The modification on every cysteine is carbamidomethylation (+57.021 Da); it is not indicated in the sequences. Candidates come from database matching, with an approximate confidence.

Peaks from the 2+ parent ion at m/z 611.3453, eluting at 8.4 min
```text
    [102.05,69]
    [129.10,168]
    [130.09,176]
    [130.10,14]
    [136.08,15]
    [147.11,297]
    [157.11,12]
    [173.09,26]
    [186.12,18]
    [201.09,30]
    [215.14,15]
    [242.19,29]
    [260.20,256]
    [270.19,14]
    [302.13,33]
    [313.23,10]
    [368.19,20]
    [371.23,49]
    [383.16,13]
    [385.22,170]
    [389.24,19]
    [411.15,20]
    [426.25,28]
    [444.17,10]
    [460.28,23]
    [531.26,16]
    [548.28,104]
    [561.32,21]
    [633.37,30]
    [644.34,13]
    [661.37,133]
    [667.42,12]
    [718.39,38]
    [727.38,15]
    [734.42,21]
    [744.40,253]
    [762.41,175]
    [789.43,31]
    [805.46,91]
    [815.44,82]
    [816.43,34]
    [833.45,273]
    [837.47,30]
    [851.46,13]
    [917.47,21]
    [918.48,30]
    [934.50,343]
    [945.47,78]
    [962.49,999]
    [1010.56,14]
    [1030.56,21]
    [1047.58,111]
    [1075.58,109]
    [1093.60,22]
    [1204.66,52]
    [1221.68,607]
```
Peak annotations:
102.05: imm(E)
129.10: y1-H2O
130.09: y1-NH3
136.08: imm(Y)
147.11: y1
173.09: TA internal
201.09: AE internal
215.14: IT internal
242.19: y2-H2O
260.20: y2
270.19: b2
302.13: TAE internal
368.19: b3-NH3
371.23: y3-H2O
385.22: b3
389.24: y3
460.28: y4
531.26: b4-NH3
548.28: b4
561.32: y5
633.37: a5
644.34: b5-NH3
661.37: b5
734.42: a6
744.40: b6-H2O
762.41: b6
805.46: a7
815.44: b7-H2O
816.43: b7-NH3
833.45: b7
837.47: y7
934.50: a8
945.47: b8-NH3
962.49: b8
1047.58: a9
1075.58: b9
1221.68: precursor
What it could be:
  RLDYITAEIK - confident, 99%
PTMs: none | Mass error: -0.4 ppm | Backbone bonds with an ion: 8 of 9 | Precursor neutral mass: 1220.676 Da | Residues the ladder does not order: R1-L2

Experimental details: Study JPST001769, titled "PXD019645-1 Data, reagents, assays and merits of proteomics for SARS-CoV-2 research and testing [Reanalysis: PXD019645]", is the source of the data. Proteins were subjected to digestion with trypsin. The instrument used was Orbitrap Fusion Lumos.